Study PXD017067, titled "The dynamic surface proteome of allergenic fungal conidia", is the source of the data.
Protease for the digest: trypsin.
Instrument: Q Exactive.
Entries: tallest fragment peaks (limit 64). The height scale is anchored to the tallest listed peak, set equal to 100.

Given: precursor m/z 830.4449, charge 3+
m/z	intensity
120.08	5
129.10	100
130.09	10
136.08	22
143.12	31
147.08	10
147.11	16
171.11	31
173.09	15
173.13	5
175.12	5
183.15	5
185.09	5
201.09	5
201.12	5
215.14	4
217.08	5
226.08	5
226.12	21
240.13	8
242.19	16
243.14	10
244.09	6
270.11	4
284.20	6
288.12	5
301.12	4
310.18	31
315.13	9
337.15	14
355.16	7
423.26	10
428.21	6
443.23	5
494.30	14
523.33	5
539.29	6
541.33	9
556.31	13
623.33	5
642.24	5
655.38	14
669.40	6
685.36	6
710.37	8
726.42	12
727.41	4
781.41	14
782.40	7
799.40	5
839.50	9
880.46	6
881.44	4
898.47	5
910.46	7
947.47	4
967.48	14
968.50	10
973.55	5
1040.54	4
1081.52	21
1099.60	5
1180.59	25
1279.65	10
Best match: AVIKENAIENKVVNGEASEALYK, 0.99
PTMs: none
Formula: C109H181N29O37
Monoisotopic mass: 2488.3173 Da
Precursor error: -1.8 ppm
Residues the ladder does not order: A1-V2, K4-E5, E9-K11, S18-E19
Peaks accounted for: 147.11 -> y1 | 310.18 -> y2 | 423.26 -> y3 | 494.30 -> y4 | 710.37 -> y6 | 781.41 -> y7 | 910.46 -> y8 | 967.48 -> y9 | 1081.52 -> y10 | 1180.59 -> y11 | 1279.65 -> y12 | 171.11 -> b2 | 284.20 -> b3 | 541.33 -> b5 | 655.38 -> b6 | 726.42 -> b7 | 839.50 -> b8 | 129.10 -> y1-18 | 130.09 -> y1-17 | 147.08 -> y2-17^2 | 523.33 -> b5-18 | 143.12 -> a2 | 173.09 -> int EA-28 | 201.09 -> int EA | 217.08 -> int SE | 226.08 -> int EN-18 | 242.19 -> int IK | 243.14 -> int NK | 244.09 -> int EN | 270.11 -> int EAS-18 | 288.12 -> int EAS | 301.12 -> int NGE | 315.13 -> int ENA | 428.21 -> int ENAI | 443.23 -> int KENA | 136.08 -> imm. Y